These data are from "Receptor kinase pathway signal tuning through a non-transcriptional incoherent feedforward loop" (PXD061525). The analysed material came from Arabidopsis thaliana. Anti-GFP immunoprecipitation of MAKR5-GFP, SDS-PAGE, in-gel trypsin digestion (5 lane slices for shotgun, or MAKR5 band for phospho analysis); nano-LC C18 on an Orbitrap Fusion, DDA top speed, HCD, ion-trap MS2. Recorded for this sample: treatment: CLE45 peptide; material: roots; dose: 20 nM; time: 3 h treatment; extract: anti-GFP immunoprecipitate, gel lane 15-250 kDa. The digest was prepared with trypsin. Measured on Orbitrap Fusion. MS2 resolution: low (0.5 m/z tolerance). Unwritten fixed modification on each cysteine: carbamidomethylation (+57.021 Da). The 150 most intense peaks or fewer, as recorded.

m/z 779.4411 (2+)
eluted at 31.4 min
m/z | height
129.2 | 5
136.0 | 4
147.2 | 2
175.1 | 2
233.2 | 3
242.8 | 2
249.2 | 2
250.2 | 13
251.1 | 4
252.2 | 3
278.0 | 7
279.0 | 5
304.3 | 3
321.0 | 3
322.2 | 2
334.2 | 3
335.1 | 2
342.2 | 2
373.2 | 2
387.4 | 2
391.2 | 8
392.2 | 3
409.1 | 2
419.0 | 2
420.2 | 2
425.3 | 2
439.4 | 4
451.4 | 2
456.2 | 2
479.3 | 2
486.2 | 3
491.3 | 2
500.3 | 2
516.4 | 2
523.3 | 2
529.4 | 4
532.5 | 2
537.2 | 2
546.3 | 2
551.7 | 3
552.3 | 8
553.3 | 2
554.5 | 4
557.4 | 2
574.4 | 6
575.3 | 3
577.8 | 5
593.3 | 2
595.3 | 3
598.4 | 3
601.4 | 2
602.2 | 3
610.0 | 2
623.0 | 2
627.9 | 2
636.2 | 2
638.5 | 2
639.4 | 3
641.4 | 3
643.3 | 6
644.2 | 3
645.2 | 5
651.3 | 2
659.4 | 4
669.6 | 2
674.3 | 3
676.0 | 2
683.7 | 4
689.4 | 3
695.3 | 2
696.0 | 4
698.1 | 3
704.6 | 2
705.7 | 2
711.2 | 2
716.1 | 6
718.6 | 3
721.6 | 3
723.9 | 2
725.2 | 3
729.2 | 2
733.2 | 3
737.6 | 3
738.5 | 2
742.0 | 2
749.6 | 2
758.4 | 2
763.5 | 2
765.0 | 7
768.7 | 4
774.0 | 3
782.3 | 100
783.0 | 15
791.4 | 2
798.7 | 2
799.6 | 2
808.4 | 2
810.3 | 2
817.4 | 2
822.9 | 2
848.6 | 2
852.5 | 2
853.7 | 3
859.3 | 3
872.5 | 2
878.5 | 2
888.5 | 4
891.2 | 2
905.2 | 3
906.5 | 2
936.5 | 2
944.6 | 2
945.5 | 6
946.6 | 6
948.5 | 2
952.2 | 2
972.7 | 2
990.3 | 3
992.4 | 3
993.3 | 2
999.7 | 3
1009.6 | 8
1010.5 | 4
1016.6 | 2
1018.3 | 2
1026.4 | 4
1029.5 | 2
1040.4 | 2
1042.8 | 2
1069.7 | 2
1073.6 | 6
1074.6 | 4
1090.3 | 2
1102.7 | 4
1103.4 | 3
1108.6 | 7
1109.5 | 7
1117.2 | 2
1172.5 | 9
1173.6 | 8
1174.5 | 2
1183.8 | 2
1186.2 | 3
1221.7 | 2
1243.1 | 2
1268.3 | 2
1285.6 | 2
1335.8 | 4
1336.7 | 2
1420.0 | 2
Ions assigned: 175.1 (y1) | 491.3 (y5) | 944.6 (y10) | 486.2 (b5) | 782.3 (b8) | 758.4 (y8-H2O)
Ranking:
#1 AFPGIKAPATLAASSR (low)
Precursor neutral mass: 1556.868 Da